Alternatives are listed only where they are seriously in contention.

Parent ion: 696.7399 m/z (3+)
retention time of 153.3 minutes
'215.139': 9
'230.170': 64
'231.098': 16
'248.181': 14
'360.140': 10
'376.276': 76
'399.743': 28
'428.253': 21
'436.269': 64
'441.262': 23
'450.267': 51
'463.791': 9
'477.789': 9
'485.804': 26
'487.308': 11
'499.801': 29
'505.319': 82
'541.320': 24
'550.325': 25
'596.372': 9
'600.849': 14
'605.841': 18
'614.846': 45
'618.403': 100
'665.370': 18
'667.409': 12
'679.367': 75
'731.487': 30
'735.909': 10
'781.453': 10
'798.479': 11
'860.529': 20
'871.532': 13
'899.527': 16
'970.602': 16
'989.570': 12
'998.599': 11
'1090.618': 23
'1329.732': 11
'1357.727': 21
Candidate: (tmt)-RNLANTVTEEILEK(tmt), near certain, 99%
Modified residues: a TMT 6/10/11-plex tag on the N-terminus and a TMT 6/10/11-plex tag on K14
Calculated mass: 2087.1992 Da
Protein match: Heterogeneous nuclear ribonucleoprotein Q (SYNCRIP, O60506)
Taxon: Homo sapiens
Measured neutral mass: 2087.198 Da
Termini: one end was not made by the enzyme
Order taken from the database: R1-N5
Fragment assignments: intact tag 230.170, int TE 231.098, int TEE 360.140, y1 376.276, b5++ 399.743, b6-H2O++ 441.262, b6++ 450.267, y2-H2O 487.308, b7++ 499.801, y2 505.319, b8-H2O++ 541.320, b8++ 550.325, b3-NH3 596.372, b9-H2O++ 605.841, b9++ 614.846, y3 618.403, b4-NH3 667.409, b10++ 679.367, y4 731.487, b11++ 735.909, b5-NH3 781.453, b5 798.479, y5 860.529, a6 871.532, b6 899.527, a7 970.602, y6 989.570, b7 998.599, y7 1090.618, a10 1329.732, b10 1357.727

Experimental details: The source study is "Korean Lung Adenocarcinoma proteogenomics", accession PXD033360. Sample source (organism): Homo sapiens. Sample conditions: material: lung tissue; clinical group: never-smoker lung adenocarcinoma without EGFR or ALK alteration; extract: tryptic peptides, high-pH reversed-phase fraction, global proteome; fraction: 13. The protease here was trypsin. Spectra from Q Exactive, fragmentation method HCD.